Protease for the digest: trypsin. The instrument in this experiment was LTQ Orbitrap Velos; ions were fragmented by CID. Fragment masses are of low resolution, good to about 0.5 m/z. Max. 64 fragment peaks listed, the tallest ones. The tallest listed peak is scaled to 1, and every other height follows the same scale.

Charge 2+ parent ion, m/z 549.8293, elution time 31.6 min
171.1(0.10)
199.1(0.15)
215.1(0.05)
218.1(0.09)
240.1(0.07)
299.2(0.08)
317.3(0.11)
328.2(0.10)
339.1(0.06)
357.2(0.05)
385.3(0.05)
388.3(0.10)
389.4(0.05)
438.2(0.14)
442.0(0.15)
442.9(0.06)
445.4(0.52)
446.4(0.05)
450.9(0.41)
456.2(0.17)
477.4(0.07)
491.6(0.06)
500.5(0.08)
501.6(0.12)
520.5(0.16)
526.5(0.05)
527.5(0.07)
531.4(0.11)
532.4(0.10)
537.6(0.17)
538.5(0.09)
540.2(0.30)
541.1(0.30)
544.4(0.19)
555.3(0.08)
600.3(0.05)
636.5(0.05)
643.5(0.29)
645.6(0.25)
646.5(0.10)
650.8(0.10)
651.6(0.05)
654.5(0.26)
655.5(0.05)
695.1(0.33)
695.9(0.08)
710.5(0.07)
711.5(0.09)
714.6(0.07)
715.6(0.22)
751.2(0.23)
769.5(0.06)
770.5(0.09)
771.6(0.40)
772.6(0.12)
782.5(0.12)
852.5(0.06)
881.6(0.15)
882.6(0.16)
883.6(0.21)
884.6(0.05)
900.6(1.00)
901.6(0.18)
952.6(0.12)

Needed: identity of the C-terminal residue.
That is lysine (K).

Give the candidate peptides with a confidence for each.
VVEQVVGAVAK
Confidence in the match: firm, 99%
Other candidates: n/a

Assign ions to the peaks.
218.1: y2; 317.3: y3; 388.3: y4; 445.4: y5; 544.4: y6; 643.5: y7; 771.6: y8; 900.6: y9; 450.9: y9^2+; 500.5: y10^2+; 199.1: b2; 328.2: b3; 456.2: b4; 555.3: b5; 654.5: b6; 711.5: b7; 782.5: b8; 881.6: b9; 952.6: b10; 299.2: y3-H2O; 882.6: y9-H2O; 883.6: y9-NH3; 636.5: b6-H2O; 171.1: a2; 541.1: prec-H2O^2+; 446.4: y5 13C; 655.5: b6 13C; 772.6: y8 13C; 884.6: y9-NH3 13C; 901.6: y9 13C

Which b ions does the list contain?
b2, b3, b4, b5, b6, b7, b8, b9 and b10.

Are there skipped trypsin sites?
The peptide contains none.

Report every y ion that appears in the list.
y2, y3, y4, y5, y6, y7, y8, y9 and y10.

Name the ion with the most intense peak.
The peak at m/z 900.6 comes from y9, that is, the last 9 residues (EQVVGAVAK), charge 1+.